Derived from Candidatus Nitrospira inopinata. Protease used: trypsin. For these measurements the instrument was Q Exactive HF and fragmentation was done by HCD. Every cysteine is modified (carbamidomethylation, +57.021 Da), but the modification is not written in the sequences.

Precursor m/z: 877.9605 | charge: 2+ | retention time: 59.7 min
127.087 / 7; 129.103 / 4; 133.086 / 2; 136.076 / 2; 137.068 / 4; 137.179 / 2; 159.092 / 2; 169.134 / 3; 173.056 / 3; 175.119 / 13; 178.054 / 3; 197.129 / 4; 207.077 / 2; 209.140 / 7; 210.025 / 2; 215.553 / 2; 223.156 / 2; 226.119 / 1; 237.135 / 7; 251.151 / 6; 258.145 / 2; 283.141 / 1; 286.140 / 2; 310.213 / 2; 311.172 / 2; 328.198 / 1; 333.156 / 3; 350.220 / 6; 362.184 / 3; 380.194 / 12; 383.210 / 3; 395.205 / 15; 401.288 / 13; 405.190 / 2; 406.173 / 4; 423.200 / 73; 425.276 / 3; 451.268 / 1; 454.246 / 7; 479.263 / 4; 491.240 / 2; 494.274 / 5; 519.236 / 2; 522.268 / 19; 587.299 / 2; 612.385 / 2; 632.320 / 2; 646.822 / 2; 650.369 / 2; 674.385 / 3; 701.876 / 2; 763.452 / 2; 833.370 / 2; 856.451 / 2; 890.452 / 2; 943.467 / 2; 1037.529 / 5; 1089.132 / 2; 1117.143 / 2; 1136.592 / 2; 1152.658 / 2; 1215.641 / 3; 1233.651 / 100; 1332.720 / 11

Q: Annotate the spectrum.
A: 169.134 is internal-VP-CO; 173.056 is b1; 175.119 is y1; 197.129 is internal-VP; 209.140 is internal-HV-CO; 223.156 is internal-LH-CO; 237.135 is internal-HV; 251.151 is internal-LH; 258.145 is a2; 286.140 is b2; 350.220 is internal-LHV; 395.205 is a3; 401.288 is y3; 405.190 is b3-H2O; 423.200 is b3; 494.274 is a4; 522.268 is b4; 674.385 is y6; 890.452 is y8; 1037.529 is y9; 1136.592 is y10; 1215.641 is y11-H2O; 1233.651 is y11; 1332.720 is y12

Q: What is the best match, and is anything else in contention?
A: [Carbamyl]-ELHVPVFSESADLLR (0.90)

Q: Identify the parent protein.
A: histidine kinase (NITINOP_1547, A0A0S4KTM3), residues 85 to 99.

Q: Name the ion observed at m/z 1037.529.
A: Ion y9 is the peak at m/z 1037.529: the last 9 residues (FSESADLLR), charge 1+.